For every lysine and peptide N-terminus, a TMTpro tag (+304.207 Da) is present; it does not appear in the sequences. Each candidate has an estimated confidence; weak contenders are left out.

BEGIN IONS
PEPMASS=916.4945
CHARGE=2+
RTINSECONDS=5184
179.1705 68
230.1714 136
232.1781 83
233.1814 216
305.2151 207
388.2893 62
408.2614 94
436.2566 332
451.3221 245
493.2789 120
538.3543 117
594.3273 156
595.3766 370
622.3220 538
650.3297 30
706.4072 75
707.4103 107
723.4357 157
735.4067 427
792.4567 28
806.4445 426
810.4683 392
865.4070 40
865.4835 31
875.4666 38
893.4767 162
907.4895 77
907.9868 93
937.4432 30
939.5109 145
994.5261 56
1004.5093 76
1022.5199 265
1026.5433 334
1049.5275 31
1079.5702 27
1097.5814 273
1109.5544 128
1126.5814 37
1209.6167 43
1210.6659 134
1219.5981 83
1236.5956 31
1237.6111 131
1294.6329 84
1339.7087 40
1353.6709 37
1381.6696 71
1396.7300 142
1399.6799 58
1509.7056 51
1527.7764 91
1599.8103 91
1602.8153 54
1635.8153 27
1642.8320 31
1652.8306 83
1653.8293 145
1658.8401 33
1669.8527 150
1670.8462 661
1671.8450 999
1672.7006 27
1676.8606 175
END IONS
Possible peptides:
* MGELASESQGSK	secure, 99%
Mods: only the fixed ones
Formula: C64[13C]14H132N16[15N]4O27S
Precursor mass error: +5.6 ppm
Share of listed intensity explained: 65%
Precursor neutral mass: 1830.974 Da
Fragment ions: 305.2151 intact tag; 408.2614 a1; 436.2566 b1; 451.3221 y1; 493.2789 b2; 538.3543 y2; 594.3273 a3; 595.3766 y3; 622.3220 b3; 706.4072 y4-NH3; 707.4103 a4; 723.4357 y4; 735.4067 b4; 792.4567 y5-H2O; 806.4445 b5; 810.4683 y5; 865.4835 a6; 875.4666 b6-H2O; 893.4767 b6; 907.4895 parent-H2O++; 907.9868 parent-NH3++; 939.5109 y6; 994.5261 a7; 1004.5093 b7-H2O; 1022.5199 b7; 1026.5433 y7; 1079.5702 y8-H2O; 1097.5814 y8; 1109.5544 b8; 1209.6167 a9; 1210.6659 y9; 1219.5981 b9-H2O; 1237.6111 b9; 1294.6329 b10; 1339.7087 y10; 1353.6709 a11; 1381.6696 b11; 1396.7300 y11

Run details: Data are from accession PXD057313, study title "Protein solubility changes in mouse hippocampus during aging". This sample is of Mus musculus origin. Recorded for this sample: run type: fraction series; material: hippocampus; fraction: 40. Protein digestion was performed with trypsin. The instrument in this experiment was Orbitrap Exploris 480; ions were fragmented by HCD.